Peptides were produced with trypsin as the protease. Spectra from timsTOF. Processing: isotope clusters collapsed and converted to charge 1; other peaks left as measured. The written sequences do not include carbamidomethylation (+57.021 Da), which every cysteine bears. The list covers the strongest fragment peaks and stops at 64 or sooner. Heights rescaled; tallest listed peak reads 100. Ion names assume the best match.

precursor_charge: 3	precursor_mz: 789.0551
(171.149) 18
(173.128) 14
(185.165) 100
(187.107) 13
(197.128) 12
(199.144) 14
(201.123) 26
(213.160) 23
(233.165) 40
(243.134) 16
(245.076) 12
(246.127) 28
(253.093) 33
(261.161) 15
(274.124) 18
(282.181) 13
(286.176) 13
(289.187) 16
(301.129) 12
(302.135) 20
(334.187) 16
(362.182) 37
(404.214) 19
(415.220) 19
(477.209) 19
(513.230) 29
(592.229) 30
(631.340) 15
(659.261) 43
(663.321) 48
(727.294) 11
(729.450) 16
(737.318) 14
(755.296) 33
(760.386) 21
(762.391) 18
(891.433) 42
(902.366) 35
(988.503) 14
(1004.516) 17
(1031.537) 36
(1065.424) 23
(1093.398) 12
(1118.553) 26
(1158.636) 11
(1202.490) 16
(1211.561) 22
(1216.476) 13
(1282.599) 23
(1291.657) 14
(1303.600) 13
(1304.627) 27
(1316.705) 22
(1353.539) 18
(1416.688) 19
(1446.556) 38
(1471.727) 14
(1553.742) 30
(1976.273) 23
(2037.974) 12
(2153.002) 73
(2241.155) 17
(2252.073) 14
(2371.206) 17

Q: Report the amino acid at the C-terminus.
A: That is lysine (K).

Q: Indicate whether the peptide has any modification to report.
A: Yes, the peptide is modified: deamidation on N10.

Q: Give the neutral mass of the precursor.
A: Computed: 2364.143 Da. Method: (m/z − 1.00728) × 3.

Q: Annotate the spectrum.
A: {"y3 +AAK": 289.19, "y4 +D": 404.21, "y6 +NL": 631.34, "y7 +E": 760.39, "y9 +DI": 988.50, "y12 +N(+0.98)AE": 1303.60, "y13 +L": 1416.69, "y14 +H": 1553.74, "y18": 2037.97, "y19 +D": 2153.00, "y20 +V": 2252.07, "b2 +LV": 213.16, "y2-NH3": 201.12, "a2": 185.17}

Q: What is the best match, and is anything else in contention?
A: LVDDQQLHLN(+0.98)AEDIENLDAAK (confidence 0.98)